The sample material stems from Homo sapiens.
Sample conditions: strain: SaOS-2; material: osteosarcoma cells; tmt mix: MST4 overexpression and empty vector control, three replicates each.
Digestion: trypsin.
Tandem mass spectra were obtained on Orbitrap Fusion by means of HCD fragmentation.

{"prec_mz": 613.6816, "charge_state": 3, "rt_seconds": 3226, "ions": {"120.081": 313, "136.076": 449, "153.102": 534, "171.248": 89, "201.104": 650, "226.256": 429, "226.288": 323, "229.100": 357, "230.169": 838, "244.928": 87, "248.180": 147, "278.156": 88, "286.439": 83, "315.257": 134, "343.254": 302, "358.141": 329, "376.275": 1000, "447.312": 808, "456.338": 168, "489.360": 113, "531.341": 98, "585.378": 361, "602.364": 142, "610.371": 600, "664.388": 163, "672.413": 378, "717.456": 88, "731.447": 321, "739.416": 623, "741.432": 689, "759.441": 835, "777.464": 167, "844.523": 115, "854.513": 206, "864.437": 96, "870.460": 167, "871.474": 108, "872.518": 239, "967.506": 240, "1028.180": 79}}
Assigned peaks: 376.28 -> y(1) +K(+229.16) | 447.31 -> y(2) +A | 610.37 -> y(3) +Y | 739.42 -> y(4) +E | 870.46 -> y(5) +M | 967.51 -> y(6) +P | 343.25 -> b(1) +(+229.16)-I | 456.34 -> b(2) +L | 585.38 -> b(3) +E | 672.41 -> b(4) +S | 759.44 -> b(5) +S | 872.52 -> b(6) +I | 741.43 -> b(5)-H2O | 854.51 -> b(6)-H2O | 315.26 -> a(1) | 731.45 -> a(5) | 201.10 -> internal PM-CO | 229.10 -> internal PM | 358.14 -> internal PME | 136.08 -> immonium Y | 230.17 -> whole tag
Putative peptide: (+229.16)-ILESSIPMEYAK(+229.16)
Assignment confidence: 0.99
Modifications: a TMT 6/10/11-plex tag on the N-terminus and a TMT 6/10/11-plex tag on K12; Chemical formula: C78[13C]8H141N15[15N]2O24S; Calculated monoisotopic mass: 1838.0265 Da; Error: -1.9 ppm; Intensity explained: 75%; Cleavages seen: 11 of 11; Organism: Homo sapiens; Measured neutral mass: 1838.023 Da; Order not shown by the fragments: none